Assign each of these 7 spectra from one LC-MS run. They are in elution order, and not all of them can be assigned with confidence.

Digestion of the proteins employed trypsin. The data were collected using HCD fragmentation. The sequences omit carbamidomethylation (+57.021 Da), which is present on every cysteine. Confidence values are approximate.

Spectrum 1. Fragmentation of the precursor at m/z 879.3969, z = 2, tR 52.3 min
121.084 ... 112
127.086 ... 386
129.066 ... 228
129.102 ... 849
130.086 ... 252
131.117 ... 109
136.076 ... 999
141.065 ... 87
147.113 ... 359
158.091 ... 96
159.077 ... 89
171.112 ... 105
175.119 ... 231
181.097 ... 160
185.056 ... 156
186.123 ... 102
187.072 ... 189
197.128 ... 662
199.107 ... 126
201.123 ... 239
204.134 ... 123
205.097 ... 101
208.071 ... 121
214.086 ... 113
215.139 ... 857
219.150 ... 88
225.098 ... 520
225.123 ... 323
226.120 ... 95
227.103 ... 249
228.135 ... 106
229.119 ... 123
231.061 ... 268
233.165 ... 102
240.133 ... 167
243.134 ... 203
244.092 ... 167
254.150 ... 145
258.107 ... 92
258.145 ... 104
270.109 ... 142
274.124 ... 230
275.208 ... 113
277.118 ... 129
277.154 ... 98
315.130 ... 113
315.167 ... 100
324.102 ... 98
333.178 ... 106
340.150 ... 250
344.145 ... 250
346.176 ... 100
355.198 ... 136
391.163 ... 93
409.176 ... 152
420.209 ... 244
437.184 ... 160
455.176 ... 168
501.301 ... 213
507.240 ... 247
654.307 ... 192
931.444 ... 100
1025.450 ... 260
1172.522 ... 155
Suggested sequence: EIDDLFGGEQFSSGEK
Estimated confidence: 99%
Next best: none found
PTMs: none
Molecular formula: C76H112N18O30
Precursor mass error: +0.0 ppm
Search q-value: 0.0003
Order not fixed by the main ion series: E1-I2, D3-L5, G7-Q10, G14-E15
Assignments: [(215.139, "a_2"), (129.102, "y_1-H2O"), (147.113, "y_1"), (225.123, "b_2-H2O"), (1025.450, "y_10"), (130.086, "y_1-NH3"), (340.150, "b_3-H2O"), (344.145, "internal IDD"), (507.240, "y_5"), (420.209, "y_4"), (243.134, "b_2"), (654.307, "y_6"), (455.176, "b_4-H2O"), (244.092, "internal GGE"), (1172.522, "y_11"), (315.130, "internal GEQ"), (333.178, "y_3"), (258.145, "y_2-H2O"), (315.167, "y_3-H2O"), (391.163, "internal FGGE")]

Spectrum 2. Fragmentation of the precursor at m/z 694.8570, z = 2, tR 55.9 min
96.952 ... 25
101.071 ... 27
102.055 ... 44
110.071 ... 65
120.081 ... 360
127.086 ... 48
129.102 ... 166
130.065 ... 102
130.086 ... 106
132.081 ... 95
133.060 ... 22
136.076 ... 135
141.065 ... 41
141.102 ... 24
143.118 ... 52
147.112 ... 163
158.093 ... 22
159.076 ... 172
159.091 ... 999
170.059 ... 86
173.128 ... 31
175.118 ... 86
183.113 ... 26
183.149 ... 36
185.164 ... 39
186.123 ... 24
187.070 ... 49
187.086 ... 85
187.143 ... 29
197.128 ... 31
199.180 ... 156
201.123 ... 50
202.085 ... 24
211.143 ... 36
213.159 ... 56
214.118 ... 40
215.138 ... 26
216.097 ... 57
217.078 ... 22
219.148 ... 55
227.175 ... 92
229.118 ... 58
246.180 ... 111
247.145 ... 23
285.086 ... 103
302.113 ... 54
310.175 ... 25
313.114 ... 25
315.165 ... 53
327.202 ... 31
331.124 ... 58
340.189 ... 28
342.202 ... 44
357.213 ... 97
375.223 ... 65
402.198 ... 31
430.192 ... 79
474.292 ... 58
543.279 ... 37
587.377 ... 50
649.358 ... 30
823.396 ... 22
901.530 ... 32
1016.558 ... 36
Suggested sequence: DAWDTNVLVEVK
Estimated confidence: 99%
Next best: none found
PTMs: none
Molecular formula: C62H97N15O21
Precursor mass error: +0.8 ppm
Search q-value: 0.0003
Order not fixed by the main ion series: D1-A2, T5-V7
Assignments: [(159.091, "W immonium"), (159.076, "a_2"), (129.102, "y_1-H2O"), (147.112, "y_1"), (246.180, "y_2"), (130.086, "y_1-NH3"), (357.213, "y_3-H2O"), (430.192, "internal DTNV"), (375.223, "y_3"), (474.292, "y_4"), (331.124, "internal DTN"), (315.165, "internal TNV"), (587.377, "y_5"), (187.070, "b_2"), (102.055, "E immonium"), (342.202, "internal LVE"), (1016.558, "y_9"), (901.530, "y_8"), (327.202, "internal NVL"), (313.114, "internal DTN-H2O")]

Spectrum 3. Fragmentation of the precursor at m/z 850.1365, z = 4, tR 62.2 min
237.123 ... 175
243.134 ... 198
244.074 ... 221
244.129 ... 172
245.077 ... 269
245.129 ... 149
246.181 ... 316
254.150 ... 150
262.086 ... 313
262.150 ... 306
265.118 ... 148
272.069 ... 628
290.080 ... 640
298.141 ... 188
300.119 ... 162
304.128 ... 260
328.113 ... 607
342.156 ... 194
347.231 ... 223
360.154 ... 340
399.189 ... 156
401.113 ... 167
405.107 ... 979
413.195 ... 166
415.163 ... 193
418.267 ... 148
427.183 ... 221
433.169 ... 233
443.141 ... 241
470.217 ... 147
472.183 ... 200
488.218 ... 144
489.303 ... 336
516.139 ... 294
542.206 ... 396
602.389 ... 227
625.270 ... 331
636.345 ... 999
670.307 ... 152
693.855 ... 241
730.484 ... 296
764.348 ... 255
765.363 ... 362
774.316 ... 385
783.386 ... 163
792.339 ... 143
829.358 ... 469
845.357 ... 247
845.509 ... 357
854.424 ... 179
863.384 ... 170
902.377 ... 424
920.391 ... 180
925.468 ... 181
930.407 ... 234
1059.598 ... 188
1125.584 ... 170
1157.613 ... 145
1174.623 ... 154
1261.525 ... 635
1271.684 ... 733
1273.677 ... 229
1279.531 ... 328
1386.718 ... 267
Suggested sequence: EGYTGFHAGPFDVECEDVDPDDVDKLAATVK picked at isotope +1
Estimated confidence: 80%
Next best: EGYTGFHAGPFNVMCEDVDPDDVDKLAATVK 10%
The evidence is split between these peptides.
Assignments, assuming the first: [(636.345, "y_12²⁺"), (405.107, "internal CED"), (1271.684, "y_12"), (1261.525, "b_12-H2O"), (328.113, "internal DPD"), (902.377, "b_9-H2O"), (542.206, "internal PDDVD"), (774.316, "b_7-H2O"), (845.509, "y_8"), (360.154, "internal PFD"), (489.303, "y_5"), (1279.531, "b_12"), (246.181, "y_2"), (730.484, "y_7"), (1386.718, "y_13"), (845.357, "b_8-H2O"), (693.855, "y_13²⁺"), (443.141, "internal DPDD"), (433.169, "b_4-H2O"), (602.389, "y_6"), (347.231, "y_3"), (427.183, "internal DVDP"), (342.156, "internal GFH"), (1059.598, "y_10"), (920.391, "b_9"), (244.129, "internal AAT"), (413.195, "internal GFHA"), (1174.623, "y_11"), (670.307, "internal PDDVDK"), (418.267, "y_4"), (1157.613, "y_11-NH3"), (792.339, "b_7")]

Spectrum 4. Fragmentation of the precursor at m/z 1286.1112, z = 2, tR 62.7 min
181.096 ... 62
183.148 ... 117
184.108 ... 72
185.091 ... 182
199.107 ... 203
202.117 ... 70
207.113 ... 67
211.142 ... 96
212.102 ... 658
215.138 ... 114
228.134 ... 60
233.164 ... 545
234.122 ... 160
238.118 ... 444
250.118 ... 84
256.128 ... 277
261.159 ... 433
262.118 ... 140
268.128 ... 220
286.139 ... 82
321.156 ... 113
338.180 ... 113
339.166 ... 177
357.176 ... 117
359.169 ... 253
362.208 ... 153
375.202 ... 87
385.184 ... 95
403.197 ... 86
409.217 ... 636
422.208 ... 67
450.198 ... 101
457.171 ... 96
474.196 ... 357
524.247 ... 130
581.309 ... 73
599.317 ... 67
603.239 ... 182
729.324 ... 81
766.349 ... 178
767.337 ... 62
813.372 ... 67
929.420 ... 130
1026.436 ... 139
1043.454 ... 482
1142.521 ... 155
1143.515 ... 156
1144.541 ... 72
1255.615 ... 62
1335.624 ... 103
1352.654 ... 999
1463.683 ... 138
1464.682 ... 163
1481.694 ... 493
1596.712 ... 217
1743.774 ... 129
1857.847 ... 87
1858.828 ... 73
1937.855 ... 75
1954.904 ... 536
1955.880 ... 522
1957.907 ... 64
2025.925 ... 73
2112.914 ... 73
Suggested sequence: FITPSAPNFDEPLVNYNQDAYR
Estimated confidence: 99%
Next best: none found
PTMs: none
Molecular formula: C117H167N29O37
Precursor mass error: +0.0 ppm
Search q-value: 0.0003
Order not fixed by the main ion series: F1-I2, P4-S5, N17-Q18, Y21-R22
Assignments: [(1352.654, "y_11"), (212.102, "internal PN"), (409.217, "y_3"), (233.164, "a_2"), (1954.904, "y_16"), (1481.694, "y_12"), (1043.454, "y_8"), (238.118, "internal PSA-H2O"), (261.159, "b_2"), (474.196, "internal PNFD"), (256.128, "internal PSA"), (359.169, "internal PNF"), (268.128, "internal TPS-H2O"), (1596.712, "y_13"), (199.107, "internal TP"), (185.091, "internal PS"), (603.239, "internal PNFDE"), (766.349, "y_6"), (1464.682, "y_12-NH3"), (234.122, "internal NF-CO"), (1143.515, "y_9 iso1"), (1142.521, "y_9"), (362.208, "b_3"), (262.118, "internal NF"), (1026.436, "y_8-NH3"), (1463.683, "y_12-H2O"), (524.247, "y_4"), (929.420, "y_7"), (1743.774, "y_14"), (183.148, "internal PL-CO"), (357.176, "internal TPSA"), (215.138, "internal IT"), (338.180, "y_2"), (321.156, "y_2-NH3"), (1335.624, "y_11-NH3"), (211.142, "internal PL"), (1857.847, "y_15"), (286.139, "internal TPS"), (1937.855, "y_16-NH3"), (2025.925, "y_17"), (184.108, "internal PN-CO"), (599.317, "b_6-H2O"), (181.096, "internal TP-H2O"), (1255.615, "y_10")]

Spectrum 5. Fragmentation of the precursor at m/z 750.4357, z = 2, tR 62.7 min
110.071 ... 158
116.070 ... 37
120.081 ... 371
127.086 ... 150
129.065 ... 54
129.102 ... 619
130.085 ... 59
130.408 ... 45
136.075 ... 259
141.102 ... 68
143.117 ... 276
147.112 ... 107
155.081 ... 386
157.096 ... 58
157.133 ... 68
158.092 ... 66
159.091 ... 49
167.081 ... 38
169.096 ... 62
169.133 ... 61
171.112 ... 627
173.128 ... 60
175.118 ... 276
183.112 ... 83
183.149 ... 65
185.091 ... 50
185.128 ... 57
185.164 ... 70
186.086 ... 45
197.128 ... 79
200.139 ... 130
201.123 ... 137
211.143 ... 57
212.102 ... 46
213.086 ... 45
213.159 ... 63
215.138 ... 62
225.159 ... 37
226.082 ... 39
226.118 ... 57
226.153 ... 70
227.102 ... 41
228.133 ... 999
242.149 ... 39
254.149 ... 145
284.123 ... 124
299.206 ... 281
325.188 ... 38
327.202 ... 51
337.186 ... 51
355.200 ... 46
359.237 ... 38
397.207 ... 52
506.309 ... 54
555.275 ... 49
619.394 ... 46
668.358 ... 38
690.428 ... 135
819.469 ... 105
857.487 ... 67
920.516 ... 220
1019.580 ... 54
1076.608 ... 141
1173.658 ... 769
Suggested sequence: VAGVPGVTEALFLAR
Estimated confidence: 99%
Next best: none found
PTMs: none
Molecular formula: C69H114N18O19
Precursor mass error: +4.1 ppm
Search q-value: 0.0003
Order not fixed by the main ion series: V1-A2, L13-A14
Assignments: [(228.133, "b_3"), (1173.658, "y_11"), (171.112, "b_2"), (129.102, "internal GV-CO"), (155.081, "internal PG"), (120.081, "F immonium"), (299.206, "a_4"), (143.117, "a_2"), (175.118, "y_1"), (920.516, "y_8"), (127.086, "internal PG-CO"), (254.149, "internal GVP"), (1076.608, "y_10"), (201.123, "internal VT"), (690.428, "y_6"), (200.139, "a_3"), (819.469, "y_7"), (183.112, "internal VT-H2O"), (197.128, "internal VP"), (157.133, "internal AL-CO"), (158.092, "y_1-NH3"), (169.133, "internal VP-CO"), (173.128, "internal VT-CO"), (157.096, "internal GV"), (185.128, "internal AL"), (1019.580, "y_9"), (129.065, "internal AG"), (506.309, "y_4"), (327.202, "b_4"), (555.275, "internal PGVTEA"), (619.394, "y_5"), (325.188, "internal AGVP"), (359.237, "y_3")]

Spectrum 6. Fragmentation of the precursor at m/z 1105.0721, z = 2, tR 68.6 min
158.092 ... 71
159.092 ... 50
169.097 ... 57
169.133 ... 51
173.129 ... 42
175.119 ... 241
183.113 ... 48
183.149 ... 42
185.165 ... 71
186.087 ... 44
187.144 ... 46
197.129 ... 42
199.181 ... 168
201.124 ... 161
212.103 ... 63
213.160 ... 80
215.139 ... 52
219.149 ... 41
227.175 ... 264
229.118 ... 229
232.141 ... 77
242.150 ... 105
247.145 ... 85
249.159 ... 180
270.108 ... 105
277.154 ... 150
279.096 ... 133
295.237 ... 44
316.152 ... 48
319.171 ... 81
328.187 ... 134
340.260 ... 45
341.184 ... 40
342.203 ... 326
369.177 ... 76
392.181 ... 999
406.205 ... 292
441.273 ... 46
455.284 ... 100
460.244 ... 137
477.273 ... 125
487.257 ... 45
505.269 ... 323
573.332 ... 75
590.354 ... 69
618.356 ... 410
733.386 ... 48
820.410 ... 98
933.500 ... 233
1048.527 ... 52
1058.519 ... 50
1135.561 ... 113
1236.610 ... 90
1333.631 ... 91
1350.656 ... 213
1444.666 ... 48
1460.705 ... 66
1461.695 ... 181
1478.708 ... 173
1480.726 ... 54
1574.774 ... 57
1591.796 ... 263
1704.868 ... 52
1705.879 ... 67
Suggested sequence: LYDLLLQNTSDLSDLVSSGR
Estimated confidence: 99%
Next best: none found
PTMs: none
Molecular formula: C95H157N25O35
Precursor mass error: +1.0 ppm
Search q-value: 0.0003
Order not fixed by the main ion series: L1-Y2
Assignments: [(392.181, "b_3"), (618.356, "b_5"), (342.203, "internal DLL"), (505.269, "b_4"), (406.205, "y_4"), (227.175, "internal LL"), (1591.796, "b_14"), (175.119, "y_1"), (933.500, "y_9"), (229.118, "internal DL"), (1350.656, "y_13"), (1461.695, "y_14-NH3"), (249.159, "a_2"), (1478.708, "y_14"), (199.181, "internal LL-CO"), (201.124, "internal LS"), (277.154, "b_2"), (328.187, "internal DLV"), (279.096, "internal YD"), (477.273, "a_4"), (1135.561, "y_11"), (242.150, "internal LQ"), (455.284, "internal DLLL"), (820.410, "y_8"), (1333.631, "y_13-NH3"), (1236.610, "y_12"), (319.171, "y_3"), (213.160, "internal LV"), (232.141, "y_2"), (158.092, "y_1-NH3"), (185.165, "internal LV-CO"), (590.354, "a_5"), (1705.879, "b_15 iso1"), (1460.705, "y_14-H2O"), (1574.774, "b_14-NH3"), (1704.868, "b_15"), (1048.527, "y_10"), (733.386, "y_7"), (316.152, "internal SDL"), (183.113, "internal LS-H2O"), (340.260, "internal LLL"), (487.257, "b_4-H2O"), (173.129, "internal LS-CO")]

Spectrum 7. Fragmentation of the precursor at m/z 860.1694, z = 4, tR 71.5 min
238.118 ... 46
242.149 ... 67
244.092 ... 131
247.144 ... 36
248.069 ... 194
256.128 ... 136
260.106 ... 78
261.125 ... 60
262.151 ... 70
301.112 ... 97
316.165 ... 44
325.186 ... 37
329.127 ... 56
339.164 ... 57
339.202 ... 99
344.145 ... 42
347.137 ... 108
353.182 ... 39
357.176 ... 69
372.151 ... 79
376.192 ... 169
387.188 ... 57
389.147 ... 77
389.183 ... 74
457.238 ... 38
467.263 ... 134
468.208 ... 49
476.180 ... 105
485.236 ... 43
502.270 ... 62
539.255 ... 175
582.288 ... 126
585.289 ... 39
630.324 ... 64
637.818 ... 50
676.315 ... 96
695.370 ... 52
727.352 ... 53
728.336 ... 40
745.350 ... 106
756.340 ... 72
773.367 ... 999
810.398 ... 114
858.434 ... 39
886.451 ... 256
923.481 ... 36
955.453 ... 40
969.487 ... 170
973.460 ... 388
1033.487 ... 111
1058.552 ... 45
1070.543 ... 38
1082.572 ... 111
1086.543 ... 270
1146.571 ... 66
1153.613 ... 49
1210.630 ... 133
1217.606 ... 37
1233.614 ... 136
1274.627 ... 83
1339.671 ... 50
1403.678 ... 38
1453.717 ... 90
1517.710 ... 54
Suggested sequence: YPQLQDLDLFVSCVEINEGALM[Oxidation]LPHYNSR
Estimated confidence: 99%
Next best: none found
PTMs: oxidation on M22
Molecular formula: C152H233N39O48S2
Precursor mass error: +1.5 ppm
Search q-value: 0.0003
Order not fixed by the main ion series: Y1-P2, V11-I16, S28-R29
Assignments: [(773.367, "y_6"), (973.460, "b_8"), (1086.543, "b_9"), (886.451, "y_7"), (248.069, "internal SC"), (539.255, "y_4"), (969.487, "y_8-CH4SO"), (376.192, "y_3"), (1233.614, "b_10"), (467.263, "internal PQLQ"), (1210.630, "y_11-CH4SO"), (244.092, "internal QD"), (582.288, "internal PQLQD"), (1033.487, "y_8"), (1082.572, "y_9-CH4SO"), (347.137, "internal VSC"), (745.350, "b_6"), (476.180, "internal SCVE"), (339.202, "internal PQL"), (301.112, "internal NEG"), (676.315, "y_5"), (1453.717, "y_13-CH4SO"), (1274.627, "y_11"), (372.151, "b_3-NH3"), (260.106, "internal CV"), (389.147, "internal CVE"), (389.183, "b_3"), (756.340, "y_6-NH3"), (262.151, "y_2"), (357.176, "internal LQD"), (242.149, "internal QL"), (1146.571, "y_9"), (630.324, "b_5"), (502.270, "b_4"), (261.125, "b_2"), (387.188, "y_6²⁺"), (329.127, "internal VSC-H2O"), (1517.710, "y_13"), (695.370, "internal PQLQDL"), (1339.671, "y_12-CH4SO"), (637.818, "y_11²⁺"), (1153.613, "y_10-CH4SO"), (1058.552, "a_9"), (485.236, "b_4-NH3"), (344.145, "internal DLD"), (955.453, "b_8-H2O"), (858.434, "b_7"), (1403.678, "y_12"), (1217.606, "y_10"), (247.144, "internal FV")]